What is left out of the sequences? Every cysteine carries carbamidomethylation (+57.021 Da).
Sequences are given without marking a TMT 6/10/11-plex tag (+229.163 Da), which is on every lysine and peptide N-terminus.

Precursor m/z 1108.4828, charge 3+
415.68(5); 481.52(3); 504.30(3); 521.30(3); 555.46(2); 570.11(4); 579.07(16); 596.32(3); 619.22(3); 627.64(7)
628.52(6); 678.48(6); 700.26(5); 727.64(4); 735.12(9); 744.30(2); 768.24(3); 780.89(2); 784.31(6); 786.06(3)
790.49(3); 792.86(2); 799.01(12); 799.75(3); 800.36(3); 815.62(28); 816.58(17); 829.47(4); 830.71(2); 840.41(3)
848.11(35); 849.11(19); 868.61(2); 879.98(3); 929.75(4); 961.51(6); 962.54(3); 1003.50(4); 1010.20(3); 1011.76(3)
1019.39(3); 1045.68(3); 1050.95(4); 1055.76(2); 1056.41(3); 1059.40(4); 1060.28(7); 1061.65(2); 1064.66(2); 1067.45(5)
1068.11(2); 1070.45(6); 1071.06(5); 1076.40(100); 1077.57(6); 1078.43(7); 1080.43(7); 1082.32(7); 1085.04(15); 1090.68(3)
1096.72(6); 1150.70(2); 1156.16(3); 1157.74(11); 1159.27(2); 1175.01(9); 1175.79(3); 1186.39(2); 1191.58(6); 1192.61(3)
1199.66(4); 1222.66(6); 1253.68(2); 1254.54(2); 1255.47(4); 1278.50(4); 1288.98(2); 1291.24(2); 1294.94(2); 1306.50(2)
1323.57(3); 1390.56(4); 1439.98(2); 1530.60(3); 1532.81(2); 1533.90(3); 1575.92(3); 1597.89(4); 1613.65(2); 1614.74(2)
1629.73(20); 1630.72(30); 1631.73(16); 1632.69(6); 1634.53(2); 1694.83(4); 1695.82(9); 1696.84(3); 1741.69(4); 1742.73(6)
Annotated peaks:
b13^2	848.11
y14^2	815.62
y14	1629.73
b9-H3PO4^2	579.07
b13-H3PO4^2	799.01
b12-H3PO4^2	735.12
y8	961.51
b11-H3PO4^2	678.48
y10	1191.58
b6-H3PO4	829.47
b13	1694.83
y4	504.30
b8-H3PO4^2	521.30
y8 M+1	962.54
y10 M+1	1192.61
b9	1254.54
y20^2	1150.70
y11	1306.50
y13	1532.81
Call: TSRGS(ph)EPDDAQLQPPEDDDVNEDTVER
Est. probability: 0.40
Alternatives: T(ph)SRGSEPDDAQLQPPEDDDVNEDTVER (confidence 0.30); TS(ph)RGSEPDDAQLQPPEDDDVNEDTVER (confidence 0.25)
Observed mass: 3322.427 Da

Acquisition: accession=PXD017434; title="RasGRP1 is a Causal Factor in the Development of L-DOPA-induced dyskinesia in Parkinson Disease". In terms of species, the sample is from Mus musculus. Enzyme used for proteolysis: trypsin. The spectra come from Orbitrap Fusion, and fragmentation was by CID. Fragment m/z values are accurate only to about 0.5.